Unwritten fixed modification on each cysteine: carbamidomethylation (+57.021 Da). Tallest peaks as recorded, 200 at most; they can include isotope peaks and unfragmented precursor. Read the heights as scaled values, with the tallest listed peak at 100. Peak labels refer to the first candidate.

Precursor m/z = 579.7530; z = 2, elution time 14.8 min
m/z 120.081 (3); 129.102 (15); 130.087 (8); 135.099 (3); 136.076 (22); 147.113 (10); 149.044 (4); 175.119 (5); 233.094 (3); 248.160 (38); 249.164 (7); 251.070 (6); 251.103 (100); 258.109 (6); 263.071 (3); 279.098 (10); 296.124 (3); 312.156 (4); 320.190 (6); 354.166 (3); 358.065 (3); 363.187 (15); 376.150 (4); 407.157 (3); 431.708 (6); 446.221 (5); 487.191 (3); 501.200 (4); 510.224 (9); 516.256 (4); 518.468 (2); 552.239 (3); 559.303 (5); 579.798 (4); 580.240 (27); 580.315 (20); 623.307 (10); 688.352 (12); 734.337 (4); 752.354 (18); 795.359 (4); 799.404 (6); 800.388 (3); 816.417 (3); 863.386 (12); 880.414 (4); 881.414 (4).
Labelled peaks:
y1-H2O+ 129.102
y1-NH3+ 130.087
imm. Y 136.076
y1+ 147.113
y2+ 248.160
y2+ 13C 249.164
a2+ 251.103
int QE 258.109
int M(+15.99)N(+0.98) 263.071
b2+ 279.098
y5++ 312.156
y3+ 363.187
b3+ 407.157
y7-H2O++ 431.708
y4+ 510.224
y5+ 623.307
y6-CH4SO+ 688.352
y6-H2O+ 734.337
y6+ 752.354
y7-CH4SO+ 816.417
y7-NH3+ 863.386
y7+ 880.414
Proposed peptides:
* DYQELM(+15.99)N(+0.98)TK - 99%
Share of listed intensity explained: 70% | Protein match: Keratin, type II cytoskeletal 1 (KRT1, P04264) | Taxon: Homo sapiens

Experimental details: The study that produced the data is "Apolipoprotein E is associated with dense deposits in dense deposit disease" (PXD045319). The specimen is from Homo sapiens. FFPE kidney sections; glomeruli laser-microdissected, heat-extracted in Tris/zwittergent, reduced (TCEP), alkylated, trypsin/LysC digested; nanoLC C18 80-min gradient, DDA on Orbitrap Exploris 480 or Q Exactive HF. Sample details: material: laser-microdissected glomeruli (FFPE kidney biopsy). Digestion was done with trypsin.